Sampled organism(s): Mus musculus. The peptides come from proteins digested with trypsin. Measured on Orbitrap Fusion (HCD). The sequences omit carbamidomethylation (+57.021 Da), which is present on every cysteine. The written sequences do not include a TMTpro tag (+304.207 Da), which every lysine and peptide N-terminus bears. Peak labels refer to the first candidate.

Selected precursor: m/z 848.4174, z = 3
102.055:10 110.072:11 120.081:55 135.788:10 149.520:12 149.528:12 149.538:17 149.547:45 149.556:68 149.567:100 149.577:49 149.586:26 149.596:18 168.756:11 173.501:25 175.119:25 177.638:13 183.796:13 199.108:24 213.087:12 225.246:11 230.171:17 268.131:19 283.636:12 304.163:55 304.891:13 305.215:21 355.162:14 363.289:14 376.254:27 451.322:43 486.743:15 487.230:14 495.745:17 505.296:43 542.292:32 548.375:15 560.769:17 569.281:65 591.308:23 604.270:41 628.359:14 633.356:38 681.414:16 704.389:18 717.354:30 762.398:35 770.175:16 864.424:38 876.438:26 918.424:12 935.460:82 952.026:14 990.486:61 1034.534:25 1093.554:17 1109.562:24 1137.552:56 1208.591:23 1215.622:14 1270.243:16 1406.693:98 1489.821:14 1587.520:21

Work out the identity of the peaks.
102.06,E immonium
120.08,F immonium
175.12,y1
199.11,internal PT
304.16,y2
305.22,cleaved tag
376.25,b1
505.30,b2
604.27,y5
633.36,b3
717.35,y6
762.40,b4
864.42,y7
876.44,b5
935.46,y8
990.49,b6
1034.53,y9
1109.56,a7
1137.55,b7
1208.59,y11
1406.69,y13

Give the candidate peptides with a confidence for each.
- AEQENNFPTSSVAFLGQDER: 99%

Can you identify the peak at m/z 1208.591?
m/z 1208.591 is assigned as y11, that is, the last 11 residues (SSVAFLGQDER), charge 1+.